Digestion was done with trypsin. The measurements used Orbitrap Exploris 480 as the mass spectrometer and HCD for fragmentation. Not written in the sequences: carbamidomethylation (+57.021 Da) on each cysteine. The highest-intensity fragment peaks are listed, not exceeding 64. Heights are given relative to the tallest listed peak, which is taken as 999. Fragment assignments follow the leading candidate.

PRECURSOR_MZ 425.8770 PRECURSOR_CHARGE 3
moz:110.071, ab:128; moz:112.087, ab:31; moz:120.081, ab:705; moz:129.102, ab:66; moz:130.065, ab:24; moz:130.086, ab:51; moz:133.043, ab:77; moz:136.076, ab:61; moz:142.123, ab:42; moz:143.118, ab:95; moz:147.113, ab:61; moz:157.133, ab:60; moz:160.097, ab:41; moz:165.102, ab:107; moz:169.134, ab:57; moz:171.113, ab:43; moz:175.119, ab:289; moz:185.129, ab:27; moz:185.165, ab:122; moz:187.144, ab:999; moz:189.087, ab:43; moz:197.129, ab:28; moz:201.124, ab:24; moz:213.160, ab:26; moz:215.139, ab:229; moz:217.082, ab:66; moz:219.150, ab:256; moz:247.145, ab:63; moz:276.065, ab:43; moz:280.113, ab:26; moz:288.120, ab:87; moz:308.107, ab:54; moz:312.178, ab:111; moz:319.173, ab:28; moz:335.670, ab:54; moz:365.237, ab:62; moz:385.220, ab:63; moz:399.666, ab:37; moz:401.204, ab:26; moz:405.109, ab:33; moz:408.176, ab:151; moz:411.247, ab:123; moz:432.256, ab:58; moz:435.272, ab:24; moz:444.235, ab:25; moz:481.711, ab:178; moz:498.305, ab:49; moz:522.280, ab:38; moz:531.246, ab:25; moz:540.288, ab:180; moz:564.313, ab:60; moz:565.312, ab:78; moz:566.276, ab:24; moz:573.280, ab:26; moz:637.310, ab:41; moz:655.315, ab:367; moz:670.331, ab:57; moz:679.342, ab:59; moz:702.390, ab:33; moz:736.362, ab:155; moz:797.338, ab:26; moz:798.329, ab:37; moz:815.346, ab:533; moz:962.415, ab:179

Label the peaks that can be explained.
175.119 y1, 312.178 y2, 411.247 y3, 540.288 y4, 655.315 y5, 815.346 y6, 408.176 y6^2, 962.415 y7, 481.711 y7^2, 531.246 y8^2, 215.139 b2, 522.280 y4-H2O, 637.310 y5-H2O, 797.338 y6-H2O, 399.666 y6-NH3^2, 197.129 b2-H2O, 187.144 a2, 185.165 LV-CO internal, 213.160 LV internal, 219.150 VF-CO internal, 247.145 VF internal, 276.065 CD internal, 280.113 FC-CO internal, 308.107 FC internal, 405.109 CDE internal, 110.071 imm. H, 112.087 imm. R-NH3, 120.081 imm. F, 133.043 imm. C(cam)

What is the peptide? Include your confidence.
{"TLVFCDEVHR": "99%"}

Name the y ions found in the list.
y1, y2, y3, y4, y5, y6, y7 and y8.

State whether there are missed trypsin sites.
No missed cleavages.